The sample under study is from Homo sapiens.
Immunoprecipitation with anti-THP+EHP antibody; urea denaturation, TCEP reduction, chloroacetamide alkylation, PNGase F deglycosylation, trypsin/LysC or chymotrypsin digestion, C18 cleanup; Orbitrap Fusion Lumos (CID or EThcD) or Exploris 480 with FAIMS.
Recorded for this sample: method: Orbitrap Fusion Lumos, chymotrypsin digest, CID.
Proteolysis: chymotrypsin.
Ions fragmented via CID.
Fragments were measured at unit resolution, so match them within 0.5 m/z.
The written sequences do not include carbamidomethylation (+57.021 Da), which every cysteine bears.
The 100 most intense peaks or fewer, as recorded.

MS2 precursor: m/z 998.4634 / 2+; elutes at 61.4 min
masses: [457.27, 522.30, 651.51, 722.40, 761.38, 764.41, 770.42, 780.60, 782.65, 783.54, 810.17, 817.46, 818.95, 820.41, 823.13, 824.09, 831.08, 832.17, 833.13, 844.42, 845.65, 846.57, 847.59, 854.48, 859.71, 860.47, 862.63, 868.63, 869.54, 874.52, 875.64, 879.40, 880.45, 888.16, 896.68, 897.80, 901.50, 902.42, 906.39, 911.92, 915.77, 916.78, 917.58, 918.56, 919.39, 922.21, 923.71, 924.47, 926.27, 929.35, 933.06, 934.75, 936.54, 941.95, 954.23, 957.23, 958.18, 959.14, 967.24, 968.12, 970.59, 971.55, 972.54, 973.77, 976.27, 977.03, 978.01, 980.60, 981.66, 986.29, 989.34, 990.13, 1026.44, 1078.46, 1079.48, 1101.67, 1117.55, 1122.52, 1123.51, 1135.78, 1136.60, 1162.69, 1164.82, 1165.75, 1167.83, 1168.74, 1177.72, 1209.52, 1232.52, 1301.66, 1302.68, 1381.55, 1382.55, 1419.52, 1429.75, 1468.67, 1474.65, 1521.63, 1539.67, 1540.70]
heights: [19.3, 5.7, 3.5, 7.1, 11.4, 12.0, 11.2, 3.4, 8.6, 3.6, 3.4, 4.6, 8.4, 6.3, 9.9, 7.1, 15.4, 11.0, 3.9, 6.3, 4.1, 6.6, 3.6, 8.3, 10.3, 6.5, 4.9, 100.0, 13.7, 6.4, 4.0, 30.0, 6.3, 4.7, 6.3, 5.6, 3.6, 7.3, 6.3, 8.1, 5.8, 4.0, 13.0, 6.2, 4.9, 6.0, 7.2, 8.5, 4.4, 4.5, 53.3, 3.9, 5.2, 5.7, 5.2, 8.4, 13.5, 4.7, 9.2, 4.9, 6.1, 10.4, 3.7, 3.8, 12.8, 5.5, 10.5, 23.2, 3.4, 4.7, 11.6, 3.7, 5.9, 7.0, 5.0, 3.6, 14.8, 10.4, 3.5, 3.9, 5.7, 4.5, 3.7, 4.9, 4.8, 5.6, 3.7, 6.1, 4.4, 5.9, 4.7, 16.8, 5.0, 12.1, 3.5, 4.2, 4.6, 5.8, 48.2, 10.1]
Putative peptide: RLHDNQN[Deamidated]GWSGDSAPVEL - very strong
Molecular formula: C84H126N26O31 | Calculated mass: 1994.9082 Da | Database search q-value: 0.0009 | Protein: Alpha-1B-glycoprotein (A1BG, P04217) | Observed mass: 1994.912 Da | Order not fixed by the main ion series: R1-D4, N5-Q6, G11-D12
Identified fragments:
457.27 y4
522.30 b4
764.41 b6
770.42 b14++ or y8-NH3
818.95 b15++
868.63 b16++
874.52 y9
875.64 y9 isotope
879.40 b7
880.45 b7 isotope
933.06 b17++
936.54 b8
989.34 prec-H2O++
1117.55 y11
1122.52 b9
1123.51 b9 isotope
1209.52 b10
1232.52 y12
1381.55 b12
1382.55 b12 isotope
1468.67 b13
1474.65 y14
1521.63 b14-H2O
1539.67 b14
1540.70 b14 isotope